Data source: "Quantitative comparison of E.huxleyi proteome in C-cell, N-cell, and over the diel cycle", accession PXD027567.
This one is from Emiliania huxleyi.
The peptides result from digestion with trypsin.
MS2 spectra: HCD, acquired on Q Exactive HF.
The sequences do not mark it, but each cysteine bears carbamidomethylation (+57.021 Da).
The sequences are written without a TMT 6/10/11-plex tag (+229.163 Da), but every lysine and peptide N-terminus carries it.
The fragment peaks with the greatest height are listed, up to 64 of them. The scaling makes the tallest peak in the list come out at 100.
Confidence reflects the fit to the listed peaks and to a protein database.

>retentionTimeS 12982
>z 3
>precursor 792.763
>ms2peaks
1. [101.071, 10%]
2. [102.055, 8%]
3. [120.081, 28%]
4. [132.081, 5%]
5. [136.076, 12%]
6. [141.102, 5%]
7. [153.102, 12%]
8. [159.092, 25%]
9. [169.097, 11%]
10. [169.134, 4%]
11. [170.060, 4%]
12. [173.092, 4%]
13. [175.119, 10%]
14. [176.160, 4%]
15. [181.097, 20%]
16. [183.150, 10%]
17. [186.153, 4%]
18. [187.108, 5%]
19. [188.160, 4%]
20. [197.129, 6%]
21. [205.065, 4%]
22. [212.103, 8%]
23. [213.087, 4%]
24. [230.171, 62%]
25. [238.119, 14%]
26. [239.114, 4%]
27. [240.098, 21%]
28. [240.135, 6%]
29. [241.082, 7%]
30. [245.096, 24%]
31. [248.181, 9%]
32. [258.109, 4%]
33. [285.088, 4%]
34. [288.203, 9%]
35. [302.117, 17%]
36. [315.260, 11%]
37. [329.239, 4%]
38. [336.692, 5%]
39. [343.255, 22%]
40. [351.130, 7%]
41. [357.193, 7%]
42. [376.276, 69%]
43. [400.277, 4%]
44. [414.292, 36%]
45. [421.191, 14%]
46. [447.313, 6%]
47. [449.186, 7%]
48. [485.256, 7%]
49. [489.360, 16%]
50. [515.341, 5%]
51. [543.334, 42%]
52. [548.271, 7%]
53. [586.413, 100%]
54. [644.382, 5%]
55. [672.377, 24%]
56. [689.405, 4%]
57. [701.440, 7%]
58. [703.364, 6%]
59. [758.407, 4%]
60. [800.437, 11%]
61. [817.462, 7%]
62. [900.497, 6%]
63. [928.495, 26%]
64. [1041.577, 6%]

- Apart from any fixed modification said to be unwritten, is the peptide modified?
  Yes, it carries oxidation on M9.

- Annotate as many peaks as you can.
  101.071 -> imm. Q; 102.055 -> imm. E; 120.081 -> imm. F; 159.092 -> imm. W; 205.065 -> M[Oxidation]G internal; 213.087 -> DP internal; 230.171 -> whole tag; 240.098 -> EQ-H2O internal; 245.096 -> PM[Oxidation] internal; 258.109 -> EQ internal; 302.117 -> PM[Oxidation]G internal; 315.260 -> a1; 343.255 -> b1; 376.276 -> y1; 414.292 -> b2; 449.186 -> FWD internal; 489.360 -> y2; 515.341 -> a3; 543.334 -> b3; 586.413 -> y3; 644.382 -> a4; 672.377 -> b4; 701.440 -> y4; 800.437 -> b5; 900.497 -> a6; 928.495 -> b6; 1041.577 -> b7

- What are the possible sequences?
  LAEEQQIPM[Oxidation]GFWDPLK (0.90); or LAEEQQIPMGFW[Oxidation]DPLK (0.05)
Localization is not certain.

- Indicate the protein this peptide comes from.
  Light harvesting protein (Lhcf20_1, R1DTF1), residues 41 to 56 (other genes whose proteins hold it: 1).

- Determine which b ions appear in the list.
  b1, b2, b3, b4, b5, b6 and b7.